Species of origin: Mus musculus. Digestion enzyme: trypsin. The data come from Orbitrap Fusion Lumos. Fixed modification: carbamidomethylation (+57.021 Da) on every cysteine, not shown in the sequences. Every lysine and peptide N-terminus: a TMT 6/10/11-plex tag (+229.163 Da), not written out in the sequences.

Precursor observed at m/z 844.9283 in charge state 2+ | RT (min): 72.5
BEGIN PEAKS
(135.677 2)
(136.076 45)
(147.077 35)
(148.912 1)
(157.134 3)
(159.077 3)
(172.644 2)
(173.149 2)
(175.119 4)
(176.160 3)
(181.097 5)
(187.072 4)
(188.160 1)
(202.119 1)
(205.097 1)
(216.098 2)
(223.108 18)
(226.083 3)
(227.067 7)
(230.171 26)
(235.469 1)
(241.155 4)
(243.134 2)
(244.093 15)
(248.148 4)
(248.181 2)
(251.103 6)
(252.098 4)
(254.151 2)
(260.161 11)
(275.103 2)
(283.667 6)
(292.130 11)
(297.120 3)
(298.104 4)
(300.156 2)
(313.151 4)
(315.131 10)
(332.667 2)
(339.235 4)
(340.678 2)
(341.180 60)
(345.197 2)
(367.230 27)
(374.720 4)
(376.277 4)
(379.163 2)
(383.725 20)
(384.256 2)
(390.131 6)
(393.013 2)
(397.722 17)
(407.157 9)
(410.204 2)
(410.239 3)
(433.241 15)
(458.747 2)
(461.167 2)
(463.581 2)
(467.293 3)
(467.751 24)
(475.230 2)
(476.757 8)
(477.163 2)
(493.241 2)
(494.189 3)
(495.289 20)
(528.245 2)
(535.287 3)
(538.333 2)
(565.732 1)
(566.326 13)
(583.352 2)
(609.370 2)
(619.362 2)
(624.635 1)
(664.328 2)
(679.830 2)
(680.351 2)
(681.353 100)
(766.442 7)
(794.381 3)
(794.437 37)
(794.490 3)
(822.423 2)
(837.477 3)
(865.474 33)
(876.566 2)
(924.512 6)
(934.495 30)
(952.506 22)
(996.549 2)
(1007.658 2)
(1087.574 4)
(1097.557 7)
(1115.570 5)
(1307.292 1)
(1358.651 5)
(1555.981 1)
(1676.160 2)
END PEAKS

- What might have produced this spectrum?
  HQADIASYQDAIQ [0.99]

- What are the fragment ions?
  immonium Y 136.076, y1 147.077, internal-AS 159.077, internal-AD 187.072, internal-QD-CO 216.098, internal-SY-CO 223.108, tag ion 230.171, y2-NH3 243.134, internal-QD 244.093, internal-SY 251.103, y2 260.161, internal-YQ 292.130, internal-ADI 300.156, internal-QAD 315.131, a1 339.235, b1 367.230, internal-SYQ 379.163, internal-YQD 407.157, b6++ 433.241, a2 467.293, b7-H2O++ 467.751, b7++ 476.757, internal-SYQD 494.189, b2 495.289, a3 538.333, b3 566.326, b4-NH3 664.328, b10++ 679.830, b4 681.353, a5 766.442, b5 794.437, a6 837.477, b6 865.474, a7 924.512, b7-H2O 934.495, b7 952.506, a8 1087.574, b8-H2O 1097.557, b8 1115.570, b10 1358.651

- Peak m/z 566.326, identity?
  The peak at m/z 566.326 comes from b3, that is, the first 3 residues (HQA), charge 1+.

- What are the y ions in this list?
  y1 and y2.

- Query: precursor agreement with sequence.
  The calculated m/z comes out at 844.9257, for an error of +3.1 ppm.